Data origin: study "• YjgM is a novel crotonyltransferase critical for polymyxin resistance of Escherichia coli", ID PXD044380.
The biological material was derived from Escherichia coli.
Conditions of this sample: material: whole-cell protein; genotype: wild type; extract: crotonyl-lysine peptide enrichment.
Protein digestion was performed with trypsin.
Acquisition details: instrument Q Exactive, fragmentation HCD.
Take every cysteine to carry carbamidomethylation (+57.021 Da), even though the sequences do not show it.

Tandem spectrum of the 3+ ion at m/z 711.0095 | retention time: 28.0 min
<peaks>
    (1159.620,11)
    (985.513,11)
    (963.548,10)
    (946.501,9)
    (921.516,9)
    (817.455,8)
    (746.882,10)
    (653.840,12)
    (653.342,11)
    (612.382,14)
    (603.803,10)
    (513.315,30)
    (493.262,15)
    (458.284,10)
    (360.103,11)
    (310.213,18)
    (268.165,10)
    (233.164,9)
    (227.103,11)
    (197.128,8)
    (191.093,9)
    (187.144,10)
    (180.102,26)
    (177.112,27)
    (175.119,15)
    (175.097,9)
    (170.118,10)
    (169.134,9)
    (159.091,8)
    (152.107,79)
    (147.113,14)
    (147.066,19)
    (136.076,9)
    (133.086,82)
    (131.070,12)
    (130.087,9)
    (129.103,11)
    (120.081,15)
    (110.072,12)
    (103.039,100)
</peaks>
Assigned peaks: 175.119 is y1; 268.165 is b3-H2O; 493.262 is y8^2; 513.315 is y4; 612.382 is y5; 921.516 is y8-CH4SO; 985.513 is y8
Leading candidate: ATIDGLENMNSPEM(+15.99)VAAK(+68.03)R
Match confidence: weak, 60%
Runners-up: anything else [weak, 40%]